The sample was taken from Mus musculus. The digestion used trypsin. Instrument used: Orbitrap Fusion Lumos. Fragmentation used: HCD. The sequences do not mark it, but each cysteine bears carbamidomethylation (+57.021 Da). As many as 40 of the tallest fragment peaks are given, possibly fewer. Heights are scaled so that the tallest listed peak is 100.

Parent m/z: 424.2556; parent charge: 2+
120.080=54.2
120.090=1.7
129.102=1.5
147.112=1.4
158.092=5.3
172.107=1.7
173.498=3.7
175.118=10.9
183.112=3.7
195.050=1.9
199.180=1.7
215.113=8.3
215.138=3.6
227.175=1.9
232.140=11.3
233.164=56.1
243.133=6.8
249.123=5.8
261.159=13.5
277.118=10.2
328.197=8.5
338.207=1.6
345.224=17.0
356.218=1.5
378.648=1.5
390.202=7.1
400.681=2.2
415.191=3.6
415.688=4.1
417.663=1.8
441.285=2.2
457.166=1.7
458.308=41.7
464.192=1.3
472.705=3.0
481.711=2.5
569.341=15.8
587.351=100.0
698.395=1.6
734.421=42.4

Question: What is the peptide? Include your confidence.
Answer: LFELLGR
Probability correct: 0.99
Alternatives: nothing close

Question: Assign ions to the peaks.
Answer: 175.118 is y1 | 232.140 is y2 | 345.224 is y3 | 458.308 is y4 | 587.351 is y5 | 734.421 is y6 | 261.159 is b2 | 390.202 is b3 | 158.092 is y1-NH3 | 215.113 is y2-NH3 | 328.197 is y3-NH3 | 441.285 is y4-NH3 | 569.341 is y5-H2O | 233.164 is a2 | 199.180 is internal LL-CO | 215.138 is internal EL-CO | 227.175 is internal LL | 243.133 is internal EL | 249.123 is internal FE-CO | 277.118 is internal FE | 338.207 is internal ELL-H2O | 356.218 is internal ELL | 120.080 is imm(F)

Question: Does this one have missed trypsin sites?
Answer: The peptide contains none.

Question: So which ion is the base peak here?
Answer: The m/z 587.351 peak is y5, meaning the last 5 residues (ELLGR), charge 1+.